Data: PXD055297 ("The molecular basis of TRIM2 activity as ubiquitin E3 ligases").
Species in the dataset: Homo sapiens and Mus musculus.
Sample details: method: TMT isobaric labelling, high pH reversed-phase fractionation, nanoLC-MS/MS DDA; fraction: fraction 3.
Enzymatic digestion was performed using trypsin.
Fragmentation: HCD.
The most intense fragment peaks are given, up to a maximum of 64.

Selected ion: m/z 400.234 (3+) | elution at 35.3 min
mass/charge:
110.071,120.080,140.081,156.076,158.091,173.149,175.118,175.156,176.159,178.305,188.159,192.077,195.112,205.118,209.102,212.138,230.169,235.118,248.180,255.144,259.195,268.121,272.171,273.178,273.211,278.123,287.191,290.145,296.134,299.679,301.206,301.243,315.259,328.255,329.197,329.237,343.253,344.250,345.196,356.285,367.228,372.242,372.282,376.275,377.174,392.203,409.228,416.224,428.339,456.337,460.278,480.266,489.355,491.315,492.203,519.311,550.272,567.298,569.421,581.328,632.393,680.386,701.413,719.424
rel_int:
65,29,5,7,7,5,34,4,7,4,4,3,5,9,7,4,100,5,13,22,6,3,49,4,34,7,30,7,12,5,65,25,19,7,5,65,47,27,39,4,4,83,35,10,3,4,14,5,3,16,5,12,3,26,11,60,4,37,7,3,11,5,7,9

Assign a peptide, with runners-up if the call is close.
(+229.16)-AAFLSAHPR
Match confidence: secure
Alternative assignments: none

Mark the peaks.
175.118 -> y1, 272.171 -> y2, 409.228 -> y3, 205.118 -> y3 2+, 480.266 -> y4, 567.298 -> y5, 680.386 -> y6, 301.206 -> b1, 372.242 -> b2, 519.311 -> b3, 632.393 -> b4, 719.424 -> b5, 158.091 -> y1-NH3, 255.144 -> y2-NH3, 392.203 -> y3-NH3, 550.272 -> y5-NH3, 701.413 -> b5-H2O, 273.211 -> a1, 344.250 -> a2, 491.315 -> a3, 209.102 -> AH internal, 235.118 -> HP internal, 278.123 -> SAH-H2O internal, 296.134 -> SAH internal, 110.071 -> immonium H, 120.080 -> immonium F, 230.169 -> tag ion

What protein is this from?
Tubulin-specific chaperone E (Tbce, Q8CIV8, Mus musculus), residues 406 to 414.

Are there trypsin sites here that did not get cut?
Missed cleavages: none.